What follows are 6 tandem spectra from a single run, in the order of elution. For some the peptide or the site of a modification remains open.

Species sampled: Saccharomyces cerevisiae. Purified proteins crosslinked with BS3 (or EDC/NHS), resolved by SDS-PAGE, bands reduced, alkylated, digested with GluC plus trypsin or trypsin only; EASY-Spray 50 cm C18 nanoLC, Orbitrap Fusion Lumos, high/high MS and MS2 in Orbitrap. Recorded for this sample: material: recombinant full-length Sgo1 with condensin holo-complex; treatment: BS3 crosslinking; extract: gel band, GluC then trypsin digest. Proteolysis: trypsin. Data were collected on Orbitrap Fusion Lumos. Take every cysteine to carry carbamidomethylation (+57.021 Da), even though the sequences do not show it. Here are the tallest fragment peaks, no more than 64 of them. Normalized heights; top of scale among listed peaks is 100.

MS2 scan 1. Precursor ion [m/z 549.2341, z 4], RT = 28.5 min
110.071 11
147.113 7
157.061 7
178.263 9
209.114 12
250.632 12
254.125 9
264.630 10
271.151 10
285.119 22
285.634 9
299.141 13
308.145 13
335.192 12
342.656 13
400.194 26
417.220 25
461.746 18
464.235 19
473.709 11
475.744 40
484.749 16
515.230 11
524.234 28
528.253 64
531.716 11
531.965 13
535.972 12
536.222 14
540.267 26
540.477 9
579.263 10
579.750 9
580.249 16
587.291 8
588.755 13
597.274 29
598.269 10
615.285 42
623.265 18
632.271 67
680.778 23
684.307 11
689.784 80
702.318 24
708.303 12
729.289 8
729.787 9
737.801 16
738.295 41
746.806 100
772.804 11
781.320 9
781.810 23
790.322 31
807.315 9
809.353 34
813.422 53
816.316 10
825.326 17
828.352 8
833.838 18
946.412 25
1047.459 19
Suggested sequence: NREQSSNDSETHTEDESTK
Posterior probability: 99%
Modified residues: none
Elemental formula: C83H132N28O42
Precursor error: +0.9 ppm
Share of listed intensity explained: 71%
Source protein: Condensin complex subunit 2 (BRN1, P38170)
Organism: Saccharomyces cerevisiae
Assignments:
110.071 11 Imm-H
147.113 7 y1
157.061 7 unknown
178.263 9 unknown
209.114 12 unknown
250.632 12 unknown
254.125 9 b2-NH3
264.630 10 b4++
271.151 10 b2
285.119 22 unknown
285.634 9 unknown
299.141 13 b5-H2O++
308.145 13 b5++
335.192 12 y3
342.656 13 b6-H2O++
400.194 26 b3
417.220 25 unknown
461.746 18 unknown
464.235 19 y4
473.709 11 y8++
475.744 40 unknown
484.749 16 unknown
515.230 11 y9-H2O++
524.234 28 y9++
528.253 64 b4
531.716 11 unknown
531.965 13 unknown
535.972 12 unknown
536.222 14 unknown
540.267 26 unknown
540.477 9 unknown
579.263 10 y5
579.750 9 y10-H2O++
580.249 16 unknown
587.291 8 a5
588.755 13 y10++
597.274 29 b5-H2O
598.269 10 unknown
615.285 42 b5
623.265 18 y11-H2O++
632.271 67 y11++
680.778 23 y12-H2O++
684.307 11 b6-H2O
689.784 80 y12++
702.318 24 b6
708.303 12 y6
729.289 8 unknown
729.787 9 unknown
737.801 16 y13-H2O++
738.295 41 y13-NH3++
746.806 100 y13++
772.804 11 unknown
781.320 9 y14-H2O++
781.810 23 y14-NH3++
790.322 31 y14++
807.315 9 unknown
809.353 34 y7
813.422 53 unknown
816.316 10 unknown
825.326 17 y15-NH3++
828.352 8 unknown
833.838 18 y15++
946.412 25 y8
1047.459 19 y9

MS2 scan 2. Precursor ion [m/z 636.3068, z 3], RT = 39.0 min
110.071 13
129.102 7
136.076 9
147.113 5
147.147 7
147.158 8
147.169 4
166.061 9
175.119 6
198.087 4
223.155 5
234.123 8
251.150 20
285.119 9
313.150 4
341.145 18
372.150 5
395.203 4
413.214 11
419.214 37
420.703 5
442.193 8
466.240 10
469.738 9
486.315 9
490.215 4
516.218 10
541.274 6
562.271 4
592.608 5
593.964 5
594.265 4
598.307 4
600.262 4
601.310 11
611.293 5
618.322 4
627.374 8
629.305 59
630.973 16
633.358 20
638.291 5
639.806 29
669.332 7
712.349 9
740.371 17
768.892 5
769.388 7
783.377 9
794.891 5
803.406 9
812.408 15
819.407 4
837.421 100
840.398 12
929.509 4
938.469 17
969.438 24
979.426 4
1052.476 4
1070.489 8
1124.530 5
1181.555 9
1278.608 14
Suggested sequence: IHGSAYPGGETPAQQHEK
Posterior probability: 99%
Modified residues: none
Elemental formula: C82H123N25O28
Precursor error: +0.9 ppm
Share of listed intensity explained: 72%
Source protein: Retrograde regulation protein 3 (RTG3, P38165)
Organism: Saccharomyces cerevisiae
Assignments:
110.071 13 Imm-H
129.102 7 y1-H2O
136.076 9 Imm-Y
147.113 5 y1
147.147 7 unknown
147.158 8 unknown
147.169 4 unknown
166.061 9 unknown
175.119 6 unknown
198.087 4 unknown
223.155 5 a2
234.123 8 unknown
251.150 20 b2
285.119 9 unknown
313.150 4 unknown
341.145 18 PGGE internal
372.150 5 unknown
395.203 4 b4
413.214 11 y3
419.214 37 y7++
420.703 5 b9++
442.193 8 PGGET internal
466.240 10 b5
469.738 9 y8++
486.315 9 unknown
490.215 4 unknown
516.218 10 unknown
541.274 6 y4
562.271 4 PAQQH internal
592.608 5 unknown
593.964 5 unknown
594.265 4 unknown
598.307 4 unknown
600.262 4 unknown
601.310 11 a6
611.293 5 b6-H2O
618.322 4 unknown
627.374 8 unknown
629.305 59 b6
630.973 16 unknown
633.358 20 unknown
638.291 5 unknown
639.806 29 y12++
669.332 7 y5
712.349 9 unknown
740.371 17 y6
768.892 5 unknown
769.388 7 unknown
783.377 9 b8
794.891 5 unknown
803.406 9 unknown
812.408 15 a9
819.407 4 y7-H2O
837.421 100 y7
840.398 12 b9
929.509 4 unknown
938.469 17 y8
969.438 24 b10
979.426 4 unknown
1052.476 4 b11-H2O
1070.489 8 b11
1124.530 5 y10
1181.555 9 y11
1278.608 14 y12

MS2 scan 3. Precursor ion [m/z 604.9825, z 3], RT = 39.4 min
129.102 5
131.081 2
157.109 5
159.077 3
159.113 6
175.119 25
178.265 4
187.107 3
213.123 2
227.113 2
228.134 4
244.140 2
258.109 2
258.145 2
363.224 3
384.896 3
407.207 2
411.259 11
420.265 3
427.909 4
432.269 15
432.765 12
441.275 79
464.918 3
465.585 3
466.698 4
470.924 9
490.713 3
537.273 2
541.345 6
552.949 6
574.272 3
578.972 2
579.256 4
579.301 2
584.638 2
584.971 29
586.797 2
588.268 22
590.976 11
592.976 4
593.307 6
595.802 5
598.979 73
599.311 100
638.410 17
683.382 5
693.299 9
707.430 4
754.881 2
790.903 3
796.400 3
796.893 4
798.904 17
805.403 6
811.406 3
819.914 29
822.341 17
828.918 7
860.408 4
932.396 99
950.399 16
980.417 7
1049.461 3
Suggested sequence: SVTDEERDSRPPIRR
Posterior probability: 85%
Modified residues: none
Elemental formula: C73H125N27O27
Precursor error: +1.0 ppm
Share of listed intensity explained: 66%
Source protein: Coatomer subunit beta (SEC26, P41810)
Organism: Saccharomyces cerevisiae
Assignments:
129.102 5 unknown
131.081 2 unknown
157.109 5 y1-H2O
159.077 3 unknown
159.113 6 a2
175.119 25 y1
178.265 4 unknown
187.107 3 b2
213.123 2 unknown
227.113 2 unknown
228.134 4 unknown
244.140 2 SR internal
258.109 2 unknown
258.145 2 unknown
363.224 3 unknown
384.896 3 unknown
407.207 2 unknown
411.259 11 unknown
420.265 3 unknown
427.909 4 unknown
432.269 15 y7-H2O++
432.765 12 y7-NH3++
441.275 79 y7++
464.918 3 unknown
465.585 3 unknown
466.698 4 b8++
470.924 9 unknown
490.713 3 unknown
537.273 2 unknown
541.345 6 unknown
552.949 6 unknown
574.272 3 unknown
578.972 2 unknown
579.256 4 unknown
579.301 2 unknown
584.638 2 unknown
584.971 29 unknown
586.797 2 unknown
588.268 22 b10++
590.976 11 unknown
592.976 4 unknown
593.307 6 unknown
595.802 5 unknown
598.979 73 prec-H2O+++
599.311 100 prec-NH3+++
638.410 17 y5
683.382 5 unknown
693.299 9 unknown
707.430 4 unknown
754.881 2 y12-NH3++
790.903 3 unknown
796.400 3 unknown
796.893 4 unknown
798.904 17 unknown
805.403 6 y13-NH3++
811.406 3 b14-NH3++
819.914 29 b14++
822.341 17 unknown
828.918 7 unknown
860.408 4 unknown
932.396 99 b8
950.399 16 unknown
980.417 7 unknown
1049.461 3 unknown

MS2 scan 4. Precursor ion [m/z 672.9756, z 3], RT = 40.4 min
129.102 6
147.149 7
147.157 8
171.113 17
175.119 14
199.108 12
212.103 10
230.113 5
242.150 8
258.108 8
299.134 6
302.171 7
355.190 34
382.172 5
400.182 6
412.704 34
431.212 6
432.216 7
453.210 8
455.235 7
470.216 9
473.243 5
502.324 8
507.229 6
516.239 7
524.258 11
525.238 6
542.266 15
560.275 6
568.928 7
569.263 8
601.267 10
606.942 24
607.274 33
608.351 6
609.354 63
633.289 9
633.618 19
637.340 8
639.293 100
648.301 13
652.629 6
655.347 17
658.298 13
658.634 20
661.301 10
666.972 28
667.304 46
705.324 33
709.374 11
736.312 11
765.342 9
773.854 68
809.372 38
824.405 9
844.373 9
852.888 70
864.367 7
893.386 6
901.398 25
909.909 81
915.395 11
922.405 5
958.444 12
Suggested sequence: TPNSAHNLNEDDYNTRR
Posterior probability: 99%
Modified residues: none
Elemental formula: C81H125N29O32
Precursor error: +0.2 ppm
Share of listed intensity explained: 71%
Source protein: Cytokinesis protein 2 (HOF1, Q05080)
Organism: Saccharomyces cerevisiae
Assignments:
129.102 6 unknown
147.149 7 unknown
147.157 8 unknown
171.113 17 a2
175.119 14 y1
199.108 12 b2
212.103 10 PN internal
230.113 5 unknown
242.150 8 unknown
258.108 8 unknown
299.134 6 PNS internal
302.171 7 unknown
355.190 34 y5++
382.172 5 b4-H2O
400.182 6 b4
412.704 34 y6++
431.212 6 unknown
432.216 7 unknown
453.210 8 b5-H2O
455.235 7 unknown
470.216 9 y7++
473.243 5 unknown
502.324 8 unknown
507.229 6 PNSAH internal
516.239 7 unknown
524.258 11 unknown
525.238 6 unknown
542.266 15 unknown
560.275 6 unknown
568.928 7 y14+++
569.263 8 y14+++ M+1
601.267 10 unknown
606.942 24 y15+++
607.274 33 y15+++ M+1
608.351 6 unknown
609.354 63 unknown
633.289 9 unknown
633.618 19 unknown
637.340 8 unknown
639.293 100 y10-H2O++
648.301 13 y10++
652.629 6 unknown
655.347 17 unknown
658.298 13 unknown
658.634 20 unknown
661.301 10 unknown
666.972 28 prec-H2O+++
667.304 46 prec-NH3+++
705.324 33 y11++
709.374 11 y5
736.312 11 b13++
765.342 9 y12-NH3++
773.854 68 y12++
809.372 38 y13++
824.405 9 y6
844.373 9 y14-NH3++
852.888 70 y14++
864.367 7 unknown
893.386 6 unknown
901.398 25 y15-NH3++
909.909 81 y15++
915.395 11 unknown
922.405 5 y7-NH3
958.444 12 y16++

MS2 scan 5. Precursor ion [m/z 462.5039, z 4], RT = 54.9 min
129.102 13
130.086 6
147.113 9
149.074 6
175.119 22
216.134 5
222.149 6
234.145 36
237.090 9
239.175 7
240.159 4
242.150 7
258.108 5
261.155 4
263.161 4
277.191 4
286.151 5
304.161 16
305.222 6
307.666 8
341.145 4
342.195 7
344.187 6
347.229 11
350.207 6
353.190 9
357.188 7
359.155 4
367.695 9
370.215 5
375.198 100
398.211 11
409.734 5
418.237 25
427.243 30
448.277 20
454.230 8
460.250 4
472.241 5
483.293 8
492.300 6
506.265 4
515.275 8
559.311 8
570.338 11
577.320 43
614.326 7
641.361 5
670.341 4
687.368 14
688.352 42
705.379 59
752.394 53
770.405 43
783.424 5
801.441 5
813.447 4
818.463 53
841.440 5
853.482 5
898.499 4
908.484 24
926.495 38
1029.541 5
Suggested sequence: EGKLASLMAQLQTLESK
Posterior probability: 40%
Lower-ranked matches: EGKLASLMAQLTQLESK (prob. 35%)
Assignments (best match):
129.102 13 y1-H2O
130.086 6 y1-NH3
147.113 9 y1
149.074 6 unknown
175.119 22 unknown
216.134 5 y2-H2O
222.149 6 unknown
234.145 36 y2
237.090 9 unknown
239.175 7 unknown
240.159 4 unknown
242.150 7 unknown
258.108 5 unknown
261.155 4 unknown
263.161 4 unknown
277.191 4 unknown
286.151 5 unknown
304.161 16 unknown
305.222 6 unknown
307.666 8 unknown
341.145 4 unknown
342.195 7 unknown
344.187 6 y6-H2O++
347.229 11 unknown
350.207 6 b7++
353.190 9 y6++
357.188 7 unknown
359.155 4 unknown
367.695 9 unknown
370.215 5 unknown
375.198 100 unknown
398.211 11 unknown
409.734 5 y7++
418.237 25 unknown
427.243 30 unknown
448.277 20 unknown
454.230 8 unknown
460.250 4 unknown
472.241 5 QTLE internal
483.293 8 unknown
492.300 6 unknown
506.265 4 b10-H2O++
515.275 8 b10++
559.311 8 y5-H2O
570.338 11 unknown
577.320 43 y5
614.326 7 unknown
641.361 5 unknown
670.341 4 unknown
687.368 14 y6-H2O
688.352 42 y6-NH3
705.379 59 y6
752.394 53 unknown
770.405 43 unknown
783.424 5 unknown
801.441 5 y7-NH3
813.447 4 unknown
818.463 53 y7
841.440 5 unknown
853.482 5 unknown
898.499 4 unknown
908.484 24 unknown
926.495 38 unknown
1029.541 5 b10

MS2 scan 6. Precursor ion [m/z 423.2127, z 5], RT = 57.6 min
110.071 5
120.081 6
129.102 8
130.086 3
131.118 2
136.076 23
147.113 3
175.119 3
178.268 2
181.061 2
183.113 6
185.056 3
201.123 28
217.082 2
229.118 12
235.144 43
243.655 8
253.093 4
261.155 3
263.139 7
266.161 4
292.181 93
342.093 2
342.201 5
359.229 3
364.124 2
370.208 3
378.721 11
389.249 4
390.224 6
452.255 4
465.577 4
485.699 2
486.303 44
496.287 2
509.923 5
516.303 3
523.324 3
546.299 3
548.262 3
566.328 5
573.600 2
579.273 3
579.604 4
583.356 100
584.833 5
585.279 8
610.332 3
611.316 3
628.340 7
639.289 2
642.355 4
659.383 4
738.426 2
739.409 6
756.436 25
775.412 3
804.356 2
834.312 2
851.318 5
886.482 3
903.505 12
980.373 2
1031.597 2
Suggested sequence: LDLQDDEDHKFPIRENK
Posterior probability: 99%
Modified residues: none
Elemental formula: C91H142N26O32
Precursor error: -0.6 ppm
Share of listed intensity explained: 37%
Source protein: Condensin complex subunit 2 (BRN1, P38170)
Organism: Saccharomyces cerevisiae
Assignments:
110.071 5 Imm-H
120.081 6 Imm-F
129.102 8 y1-H2O
130.086 3 y1-NH3
131.118 2 unknown
136.076 23 unknown
147.113 3 y1
175.119 3 unknown
178.268 2 unknown
181.061 2 unknown
183.113 6 unknown
185.056 3 unknown
201.123 28 a2
217.082 2 unknown
229.118 12 b2
235.144 43 unknown
243.655 8 unknown
253.093 4 unknown
261.155 3 y2
263.139 7 unknown
266.161 4 unknown
292.181 93 unknown
342.093 2 unknown
342.201 5 b3
359.229 3 unknown
364.124 2 unknown
370.208 3 y6-NH3++
378.721 11 y6++
389.249 4 unknown
390.224 6 y9+++
452.255 4 y7++
465.577 4 unknown
485.699 2 unknown
486.303 44 KFPI internal
496.287 2 PIRE internal
509.923 5 y12+++
516.303 3 y8++
523.324 3 unknown
546.299 3 y4
548.262 3 y13+++
566.328 5 unknown
573.600 2 unknown
579.273 3 unknown
579.604 4 unknown
583.356 100 unknown
584.833 5 y9++
585.279 8 unknown
610.332 3 PIREN internal
611.316 3 unknown
628.340 7 unknown
639.289 2 unknown
642.355 4 unknown
659.383 4 y5
738.426 2 y6-H2O
739.409 6 y6-NH3
756.436 25 y6
775.412 3 unknown
804.356 2 unknown
834.312 2 unknown
851.318 5 unknown
886.482 3 y7-NH3
903.505 12 y7
980.373 2 unknown
1031.597 2 y8